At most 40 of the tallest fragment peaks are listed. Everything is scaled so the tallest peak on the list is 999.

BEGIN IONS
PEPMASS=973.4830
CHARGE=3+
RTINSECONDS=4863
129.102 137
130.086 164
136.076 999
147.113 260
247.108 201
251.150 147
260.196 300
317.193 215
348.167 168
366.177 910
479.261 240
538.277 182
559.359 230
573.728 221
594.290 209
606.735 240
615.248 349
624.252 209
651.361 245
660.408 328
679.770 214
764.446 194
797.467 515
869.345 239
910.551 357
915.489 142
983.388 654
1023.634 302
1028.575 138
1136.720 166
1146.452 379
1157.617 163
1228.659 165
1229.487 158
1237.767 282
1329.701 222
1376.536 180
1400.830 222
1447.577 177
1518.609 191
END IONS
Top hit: DLHLDC[Carbamidomethyl]DNYTEAAYTLLLHTWLLK
Estimated confidence: 99%
Next best: -
Elemental formula: C133H200N32O40S | Precursor error: -1.7 ppm | Bond coverage: 19 of 23 | Observed mass: 2917.427 Da
Labelled peaks:
129.102  y1-18
130.086  y1-17
136.076  imm. Y
147.113  y1
251.150  internal-LH
260.196  y2
348.167  b3-18
366.177  b3
479.261  b4
538.277  internal-LHTW
559.359  y4
573.728  b9^2
594.290  b5
615.248  b10-18^2
624.252  b10^2
660.408  y5
679.770  b11-18^2
797.467  y6
869.345  b7
910.551  y7
983.388  b8
1023.634  y8
1136.720  y9
1146.452  b9
1229.487  b10-18
1237.767  y10
1376.536  b11
1400.830  y11
1447.577  b12
1518.609  b13

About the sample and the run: Species: Homo sapiens. The sample: clinical group: histologically normal; time: adult; material: monocytes; extract: basic reversed-phase peptide fractionation; method: basic reversed-phase fractionation, LTQ Orbitrap Elite; fraction: 05. The proteins were cleaved with trypsin. Fragmentation was carried out by HCD.